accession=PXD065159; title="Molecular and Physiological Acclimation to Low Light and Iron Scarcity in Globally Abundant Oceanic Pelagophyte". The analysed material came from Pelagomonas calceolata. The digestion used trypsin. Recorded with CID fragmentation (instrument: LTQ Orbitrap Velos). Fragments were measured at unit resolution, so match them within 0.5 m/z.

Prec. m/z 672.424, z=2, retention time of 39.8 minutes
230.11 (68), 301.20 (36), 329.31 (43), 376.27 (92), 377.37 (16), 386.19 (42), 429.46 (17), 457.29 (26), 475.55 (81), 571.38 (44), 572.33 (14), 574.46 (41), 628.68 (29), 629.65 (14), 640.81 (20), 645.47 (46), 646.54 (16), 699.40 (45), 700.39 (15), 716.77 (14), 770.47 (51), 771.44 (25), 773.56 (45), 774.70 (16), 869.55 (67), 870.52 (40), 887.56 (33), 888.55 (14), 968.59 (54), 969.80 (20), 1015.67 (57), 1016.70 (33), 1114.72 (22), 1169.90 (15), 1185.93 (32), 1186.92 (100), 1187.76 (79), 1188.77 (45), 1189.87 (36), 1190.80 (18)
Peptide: [+229.1629]-VGANGAAVVK[+229.1629] 99%
Theoretical neutral mass: 1342.8338 Da; Bonds covered: 8 of 9; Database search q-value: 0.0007; Order taken from the database: G5-A6
Explained peaks: [(301.20, "a1+"), (329.31, "b1+"), (376.27, "y1+"), (377.37, "y1+ 13C"), (386.19, "b2+"), (429.46, "a3+"), (457.29, "b3+"), (475.55, "y2+"), (571.38, "b4+"), (572.33, "b4+ 13C"), (574.46, "y3+"), (645.47, "y4+"), (646.54, "y4+ 13C"), (699.40, "b6+"), (700.39, "b6+ 13C"), (770.47, "b7+"), (771.44, "b7+ 13C"), (773.56, "y6+"), (774.70, "y6+ 13C"), (869.55, "b8+"), (870.52, "b8+ 13C"), (887.56, "y7+"), (888.55, "y7+ 13C"), (968.59, "b9+"), (1015.67, "y9+"), (1016.70, "y9+ 13C")]